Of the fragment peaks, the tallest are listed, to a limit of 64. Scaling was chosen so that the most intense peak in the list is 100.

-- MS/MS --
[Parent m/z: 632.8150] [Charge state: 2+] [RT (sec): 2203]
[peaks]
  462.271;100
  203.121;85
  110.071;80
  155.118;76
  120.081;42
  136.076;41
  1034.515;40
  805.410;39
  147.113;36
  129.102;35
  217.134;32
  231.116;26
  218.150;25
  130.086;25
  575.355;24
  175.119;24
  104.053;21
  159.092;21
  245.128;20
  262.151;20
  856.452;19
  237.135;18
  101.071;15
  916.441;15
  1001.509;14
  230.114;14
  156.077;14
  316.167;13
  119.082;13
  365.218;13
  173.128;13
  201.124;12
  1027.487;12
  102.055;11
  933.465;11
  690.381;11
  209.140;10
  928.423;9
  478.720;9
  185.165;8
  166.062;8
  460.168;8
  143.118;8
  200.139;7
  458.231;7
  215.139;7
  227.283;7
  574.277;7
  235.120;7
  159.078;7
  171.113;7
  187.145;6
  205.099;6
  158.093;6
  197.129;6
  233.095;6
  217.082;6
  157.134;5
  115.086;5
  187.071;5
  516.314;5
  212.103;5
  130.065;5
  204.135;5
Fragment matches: y1 +K 147.113, y2 +A 218.150, y3 +F 365.218, y4 +P 462.271, y5 +L 575.355, y6 +D 690.381, y7 +D 805.410, y8 +Q 933.465, y9 +T 1034.515, b2 +VM 231.116, y1-H2O 129.102, y1-NH3 130.086, y2-H2O 200.139, y2-NH3 201.124, y8-NH3 916.441, y8-H2O^2+ 458.231, y10-H2O^2+ 574.277, a2 203.121, int MT-CO 205.099, int TQ-H2O 212.103, int PF-CO 217.134, int TQ 230.114, int MT 233.095, int PF 245.128, int PFA 316.167, int TQDD 460.168, immonium Q 101.071, immonium M 104.053, immonium F 120.081
Potential peptides: {"VMTQDDLPFAK": "99%"}
Elemental formula: C56H89N13O18S
Calculated monoisotopic mass: 1263.6169 Da
Intensity explained: 58%
Bond coverage: 9 of 10
Measured neutral mass: 1263.615 Da
Stretches of unproven order: V1-M2

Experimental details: Digestion of the proteins employed trypsin. The fragments were produced by HCD.